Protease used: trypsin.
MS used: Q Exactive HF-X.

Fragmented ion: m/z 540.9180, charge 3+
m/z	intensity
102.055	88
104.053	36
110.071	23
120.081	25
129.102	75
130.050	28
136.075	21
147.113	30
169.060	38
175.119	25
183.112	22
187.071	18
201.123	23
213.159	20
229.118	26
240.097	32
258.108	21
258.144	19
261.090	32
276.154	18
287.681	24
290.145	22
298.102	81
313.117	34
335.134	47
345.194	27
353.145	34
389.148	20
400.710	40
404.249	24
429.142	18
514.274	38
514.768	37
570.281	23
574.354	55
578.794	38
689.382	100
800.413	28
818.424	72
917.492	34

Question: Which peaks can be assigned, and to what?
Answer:
147.11  y1
276.15  y2
404.25  y3
574.35  y5
287.68  y5^2
689.38  y6
345.19  y6^2
818.42  y7
917.49  y8
187.07  b2
129.10  y1-H2O
258.14  y2-H2O
800.41  y7-H2O
400.71  y7-H2O^2
514.27  y9-H2O^2
514.77  y9-NH3^2
578.79  y10-H2O^2
169.06  b2-H2O
298.10  b3-H2O
429.14  b4-H2O
102.06  a1
201.12  VE-CO internal
229.12  VE internal
240.10  EQ-H2O internal
258.11  EQ internal
261.09  EM internal
389.15  MEQ internal
104.05  imm(M)

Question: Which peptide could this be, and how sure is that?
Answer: EGEMEQVEN[Deamidated]GLKEK
Reliability: 0.99
Competing matches: n/a

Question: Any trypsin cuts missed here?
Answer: 1 left uncut: after K12.

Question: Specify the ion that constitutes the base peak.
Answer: The peak at m/z 689.382 belongs to y6, i.e. the last 6 residues (NGLKEK), charge 1+.

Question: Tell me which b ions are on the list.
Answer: b2.

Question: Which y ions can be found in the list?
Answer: y1, y2, y3, y5, y6, y7 and y8.